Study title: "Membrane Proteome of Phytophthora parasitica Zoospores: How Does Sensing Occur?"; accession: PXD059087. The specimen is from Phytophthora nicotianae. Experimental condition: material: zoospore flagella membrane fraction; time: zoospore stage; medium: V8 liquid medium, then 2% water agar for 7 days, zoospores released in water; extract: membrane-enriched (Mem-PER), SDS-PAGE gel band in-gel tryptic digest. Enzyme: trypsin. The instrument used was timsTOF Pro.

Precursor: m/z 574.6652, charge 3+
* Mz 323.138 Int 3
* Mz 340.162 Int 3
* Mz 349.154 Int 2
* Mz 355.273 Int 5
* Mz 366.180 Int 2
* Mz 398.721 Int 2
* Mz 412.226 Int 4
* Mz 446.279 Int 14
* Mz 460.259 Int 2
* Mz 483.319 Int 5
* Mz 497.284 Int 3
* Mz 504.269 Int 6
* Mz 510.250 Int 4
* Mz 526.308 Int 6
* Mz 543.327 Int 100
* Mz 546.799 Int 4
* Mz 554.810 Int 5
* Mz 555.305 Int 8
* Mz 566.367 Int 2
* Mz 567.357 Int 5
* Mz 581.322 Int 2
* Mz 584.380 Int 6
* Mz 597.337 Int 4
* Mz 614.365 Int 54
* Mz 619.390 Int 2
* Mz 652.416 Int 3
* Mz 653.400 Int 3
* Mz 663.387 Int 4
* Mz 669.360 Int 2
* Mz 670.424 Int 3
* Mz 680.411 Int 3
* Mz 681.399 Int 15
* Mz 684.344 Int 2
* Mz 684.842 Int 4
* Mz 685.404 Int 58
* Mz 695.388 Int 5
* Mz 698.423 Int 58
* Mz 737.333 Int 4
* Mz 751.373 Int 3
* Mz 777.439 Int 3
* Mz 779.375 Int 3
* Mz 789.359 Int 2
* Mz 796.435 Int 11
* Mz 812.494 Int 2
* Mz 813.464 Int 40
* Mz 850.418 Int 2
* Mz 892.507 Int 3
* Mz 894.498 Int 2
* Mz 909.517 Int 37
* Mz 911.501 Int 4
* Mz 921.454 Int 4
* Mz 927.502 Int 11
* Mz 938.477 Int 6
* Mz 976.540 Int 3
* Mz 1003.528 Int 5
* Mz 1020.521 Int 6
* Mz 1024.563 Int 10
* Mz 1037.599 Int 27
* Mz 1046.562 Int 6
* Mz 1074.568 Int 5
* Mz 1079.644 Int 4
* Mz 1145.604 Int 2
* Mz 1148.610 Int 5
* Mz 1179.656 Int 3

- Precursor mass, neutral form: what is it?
  A neutral mass of 1720.974 Da follows from (m/z − 1.00728) × 3.

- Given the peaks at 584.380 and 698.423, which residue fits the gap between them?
  Measured gap 114.043 versus residue mass 114.043: a match to asparagine (N).

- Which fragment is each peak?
  446.279 is y4, 543.327 is y5 +P, 614.365 is y6 +A, 685.404 is y7 +A, 813.464 is y8 +Q, 927.502 is y9 +N, 1024.563 is y10 +P, 355.273 is b3 +KIL, 584.380 is b6 +GAT, 698.423 is b7 +N, 909.517 is b9 +PN, 554.810 is b11 2+ +QA, 1179.656 is b12 +A, 526.308 is y5-NH3, 597.337 is y6-NH3, 796.435 is y8-NH3, 398.721 is y8-NH3 2+, 504.269 is y10-NH3 2+, 566.367 is b6-H2O, 567.357 is b6-NH3, 680.411 is b7-H2O, 681.399 is b7-NH3, 581.322 is b12-H2O 2+, 670.424 is a7, 340.162 is internal PNQ

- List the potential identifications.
  KILGATNPNQAAPGTLR
Probability: 99%